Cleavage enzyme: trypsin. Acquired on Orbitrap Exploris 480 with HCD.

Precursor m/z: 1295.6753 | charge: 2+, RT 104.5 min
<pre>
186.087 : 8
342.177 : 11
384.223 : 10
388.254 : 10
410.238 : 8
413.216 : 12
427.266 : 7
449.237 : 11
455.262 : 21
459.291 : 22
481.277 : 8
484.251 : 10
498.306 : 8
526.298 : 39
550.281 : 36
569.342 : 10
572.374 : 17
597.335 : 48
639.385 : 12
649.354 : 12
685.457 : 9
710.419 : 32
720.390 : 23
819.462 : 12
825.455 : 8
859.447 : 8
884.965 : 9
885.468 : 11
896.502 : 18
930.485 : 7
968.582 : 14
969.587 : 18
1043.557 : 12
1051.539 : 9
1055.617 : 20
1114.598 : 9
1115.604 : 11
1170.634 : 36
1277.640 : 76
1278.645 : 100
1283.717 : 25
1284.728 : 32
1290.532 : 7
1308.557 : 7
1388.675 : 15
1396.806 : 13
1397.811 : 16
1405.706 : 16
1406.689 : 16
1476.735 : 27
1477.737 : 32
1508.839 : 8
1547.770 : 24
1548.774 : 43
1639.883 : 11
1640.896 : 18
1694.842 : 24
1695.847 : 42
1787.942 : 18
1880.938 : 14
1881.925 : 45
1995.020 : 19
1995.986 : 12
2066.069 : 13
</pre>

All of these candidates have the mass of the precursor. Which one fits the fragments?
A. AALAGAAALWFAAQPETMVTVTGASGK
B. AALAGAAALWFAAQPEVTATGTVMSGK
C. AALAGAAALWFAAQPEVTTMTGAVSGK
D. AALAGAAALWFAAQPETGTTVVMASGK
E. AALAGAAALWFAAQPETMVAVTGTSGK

(E)

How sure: secure
Matched peaks:
449.237,y(5)
550.281,y(6)
649.354,y(7)
720.390,y(8)
819.462,y(9)
1051.539,y(11)
1277.640,y(13)
1405.706,y(14)
1476.735,y(15)
1547.770,y(16)
1694.842,y(17)
1880.938,y(18)
384.223,b(5)
455.262,b(6)
526.298,b(7)
597.335,b(8)
710.419,b(9)
896.502,b(10)
1043.557,b(11)
1114.598,b(12)
1388.675,y(14)-NH3
427.266,a(6)
498.306,a(7)
569.342,a(8)
1115.604,b(12) 13C
1278.645,y(13) 13C
1477.737,y(15) 13C
1548.774,y(16) 13C
1695.847,y(17) 13C
Probably co-isolated: GQSADDTEFDQLIDSPDALLAQIK/2 at m/z 1295.62, with b(2) 186.087, y(3) 388.254, y(4) 459.291, y(5) 572.374, y(6) 685.457, y(9) 968.582, y(11) 1170.634, y(12) 1283.717, y(13) 1396.806, y(15) 1639.883